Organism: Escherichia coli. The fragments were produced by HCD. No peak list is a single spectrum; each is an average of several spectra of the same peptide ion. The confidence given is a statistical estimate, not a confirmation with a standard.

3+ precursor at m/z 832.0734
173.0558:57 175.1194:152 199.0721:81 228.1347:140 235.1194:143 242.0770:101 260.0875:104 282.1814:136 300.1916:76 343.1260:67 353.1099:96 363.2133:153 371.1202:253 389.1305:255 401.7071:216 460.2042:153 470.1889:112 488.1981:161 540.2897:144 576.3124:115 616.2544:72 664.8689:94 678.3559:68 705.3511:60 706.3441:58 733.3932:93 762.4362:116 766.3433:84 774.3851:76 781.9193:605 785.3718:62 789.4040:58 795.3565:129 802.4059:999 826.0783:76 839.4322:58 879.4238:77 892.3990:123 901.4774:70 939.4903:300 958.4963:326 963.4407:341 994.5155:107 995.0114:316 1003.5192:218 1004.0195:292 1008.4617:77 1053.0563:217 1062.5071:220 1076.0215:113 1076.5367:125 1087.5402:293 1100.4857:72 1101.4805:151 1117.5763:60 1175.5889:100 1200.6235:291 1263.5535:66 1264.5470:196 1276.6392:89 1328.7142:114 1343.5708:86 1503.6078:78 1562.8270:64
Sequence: N(+0.98)GSEVQ(+0.98)SLDPHKIEGVPESNISR (very strong, 99%)
Explained intensity: 62% | Order taken from the database: N1-G2, S7-L8, S19-S22
Peak assignments:
175.12  y1
576.31  y5
705.35  y6
802.41  y7
401.71  y7++
901.48  y8
958.50  y9
1087.54  y10
1200.62  y11
1328.71  y12
664.87  y12++
733.39  y13++
1562.83  y14
781.92  y14++
839.43  y15++
939.49  y17++
1004.02  y18++
173.06  b2
260.09  b3
389.13  b4
488.20  b5
995.01  y18-H2O++
242.08  b3-H2O
371.12  b4-H2O
470.19  b5-H2O
460.20  a5
826.08  p-H2O+++
228.13  int(NI)
235.12  int(PH)
363.21  int(PHK)